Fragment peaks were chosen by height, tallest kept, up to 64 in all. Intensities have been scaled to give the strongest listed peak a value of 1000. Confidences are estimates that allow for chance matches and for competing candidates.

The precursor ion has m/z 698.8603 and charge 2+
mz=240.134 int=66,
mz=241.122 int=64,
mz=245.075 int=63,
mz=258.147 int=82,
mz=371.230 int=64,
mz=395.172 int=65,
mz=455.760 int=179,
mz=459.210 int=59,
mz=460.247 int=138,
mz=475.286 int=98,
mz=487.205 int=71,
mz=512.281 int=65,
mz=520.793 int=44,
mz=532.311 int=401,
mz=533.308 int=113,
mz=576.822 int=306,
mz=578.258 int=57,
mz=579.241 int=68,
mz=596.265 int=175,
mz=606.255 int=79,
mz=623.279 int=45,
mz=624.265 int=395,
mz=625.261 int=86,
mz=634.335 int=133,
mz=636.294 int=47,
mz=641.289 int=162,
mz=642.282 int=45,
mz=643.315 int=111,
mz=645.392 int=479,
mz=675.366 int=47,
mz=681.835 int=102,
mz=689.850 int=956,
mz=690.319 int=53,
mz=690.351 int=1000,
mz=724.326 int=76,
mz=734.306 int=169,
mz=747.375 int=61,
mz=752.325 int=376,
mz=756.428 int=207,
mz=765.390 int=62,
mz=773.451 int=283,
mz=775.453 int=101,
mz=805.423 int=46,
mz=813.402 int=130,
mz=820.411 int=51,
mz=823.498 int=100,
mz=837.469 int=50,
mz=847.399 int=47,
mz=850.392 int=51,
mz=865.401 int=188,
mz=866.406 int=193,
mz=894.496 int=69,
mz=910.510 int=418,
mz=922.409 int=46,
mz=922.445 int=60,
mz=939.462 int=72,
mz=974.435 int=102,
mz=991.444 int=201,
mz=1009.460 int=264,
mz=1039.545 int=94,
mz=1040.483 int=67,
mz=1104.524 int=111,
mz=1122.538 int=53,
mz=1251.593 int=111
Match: EDLEHQLGSLQK (confidence 0.99)
Modifications: none | Formula: C59H97N17O22 | Precursor mass error: +4.8 ppm | Explained intensity: 74% | Bonds covered: 10 of 11 | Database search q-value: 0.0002 | Specificity: one end was not made by the enzyme | Residues whose order the peaks leave open: Q11-K12
Fragment annotation:
- 690.351: precursor-NH3++
- 689.850: precursor-H2O++
- 645.392: y6
- 910.510: y8
- 532.311: y5
- 624.265: b5
- 752.325: b6
- 576.822: y10++
- 773.451: y7
- 1009.460: b9
- 756.428: y7-NH3
- 991.444: b9-H2O
- 866.406: b7 isotope
- 865.401: b7
- 455.760: y8++
- 596.265: a5
- 734.306: b6-H2O
- 634.335: y11++
- 1104.524: b10-H2O
- 475.286: y4
- 1039.545: y9
- 258.147: y2-NH3
- 606.255: b5-H2O
- 724.326: a6
- 487.205: b4
- 371.230: y3-NH3
- 245.075: b2
- 459.210: a4
- 1122.538: b10
- 847.399: b7-H2O
- 922.409: b8

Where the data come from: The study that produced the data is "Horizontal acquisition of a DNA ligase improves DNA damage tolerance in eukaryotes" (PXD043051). Source organism: Adineta vaga. Sample conditions: material: whole animal soluble protein extract. Cleavage enzyme: trypsin. The mass spectrometer used for acquisition was timsTOF Pro.